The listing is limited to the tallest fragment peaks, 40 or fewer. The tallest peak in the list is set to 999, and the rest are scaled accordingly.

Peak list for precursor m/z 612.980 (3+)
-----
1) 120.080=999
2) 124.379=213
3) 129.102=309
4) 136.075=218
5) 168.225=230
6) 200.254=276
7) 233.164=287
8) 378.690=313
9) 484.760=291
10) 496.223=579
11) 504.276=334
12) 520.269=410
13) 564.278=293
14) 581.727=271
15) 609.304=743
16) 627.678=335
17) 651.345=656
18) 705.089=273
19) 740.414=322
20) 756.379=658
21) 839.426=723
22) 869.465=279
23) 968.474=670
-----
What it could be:
1. SRHDIFLESTFSEIR, 0.99
PTMs: none
Formula: C81H125N23O26
Theoretical neutral mass: 1835.9166 Da
Explained intensity: 61%
Bond coverage: 7 of 14
Source protein: Rad60/SUMO-like domain-containing protein (CELE_T04A8.8, Q22144)
Residues the ladder does not order: S1-D4, S9-T10, S12-R15
Assignments:
ion	m/z
imm(F)	120.080
b5	609.304
y7	839.426
y8	968.474
b6	756.379
y5	651.345
b4	496.223
y4	504.276
b6++	378.690
b7	869.465

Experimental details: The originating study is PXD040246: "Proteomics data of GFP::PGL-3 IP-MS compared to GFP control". organism=Caenorhabditis elegans. Experimental condition: material: embryos; treatment: heat stress (26 °C); extract: GFP-Trap immunoprecipitation. Peptides were generated by digestion with trypsin. The mass spectrometer used was Orbitrap Exploris 480, with HCD as the fragmentation method.